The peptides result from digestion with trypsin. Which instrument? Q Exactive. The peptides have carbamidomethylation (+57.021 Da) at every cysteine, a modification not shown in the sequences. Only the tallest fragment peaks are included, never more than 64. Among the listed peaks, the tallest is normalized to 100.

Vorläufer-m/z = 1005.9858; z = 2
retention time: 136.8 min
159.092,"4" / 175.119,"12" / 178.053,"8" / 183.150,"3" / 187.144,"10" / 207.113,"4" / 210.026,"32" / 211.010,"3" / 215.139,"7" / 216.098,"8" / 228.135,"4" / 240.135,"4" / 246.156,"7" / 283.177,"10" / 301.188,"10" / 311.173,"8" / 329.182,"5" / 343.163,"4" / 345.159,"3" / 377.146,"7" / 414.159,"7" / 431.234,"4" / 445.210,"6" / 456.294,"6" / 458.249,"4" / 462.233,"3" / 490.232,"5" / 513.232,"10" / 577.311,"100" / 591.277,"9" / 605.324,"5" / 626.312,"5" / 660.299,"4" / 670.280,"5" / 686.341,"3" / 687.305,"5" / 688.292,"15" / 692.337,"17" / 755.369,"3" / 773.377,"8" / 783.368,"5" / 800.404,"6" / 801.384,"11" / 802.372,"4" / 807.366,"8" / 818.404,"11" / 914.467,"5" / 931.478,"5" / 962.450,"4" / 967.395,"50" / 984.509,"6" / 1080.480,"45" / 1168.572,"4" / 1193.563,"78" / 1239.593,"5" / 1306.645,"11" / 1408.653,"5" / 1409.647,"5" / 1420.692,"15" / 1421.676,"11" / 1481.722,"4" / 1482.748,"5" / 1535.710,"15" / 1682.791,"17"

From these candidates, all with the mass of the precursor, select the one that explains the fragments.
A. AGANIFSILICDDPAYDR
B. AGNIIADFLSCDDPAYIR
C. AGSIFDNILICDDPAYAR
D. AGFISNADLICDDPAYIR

Candidate C: AGSIFDNILICDDPAYAR. Number of matched b and y ions: 1 for A, 1 for B, 16 for C and 3 for D.

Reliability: secure, 99%
Peak labels: 175.119 -> y_1 | 216.098 -> b_3 | 228.135 -> int. NI | 246.156 -> y_2 | 301.188 -> a_4 | 311.173 -> b_4-H2O | 329.182 -> b_4 | 343.163 -> int. DNI | 377.146 -> int. FDN | 490.232 -> int. IFDN | 577.311 -> y_5 | 591.277 -> b_6 | 687.305 -> b_7-H2O | 688.292 -> b_7-NH3 | 692.337 -> y_6 | 801.384 -> b_8-NH3 | 807.366 -> y_7 | 818.404 -> b_8 | 914.467 -> b_9-NH3 | 967.395 -> y_8 | 1080.480 -> y_9 | 1193.563 -> y_10 | 1306.645 -> y_11 | 1420.692 -> y_12 | 1535.710 -> y_13 | 1682.791 -> y_14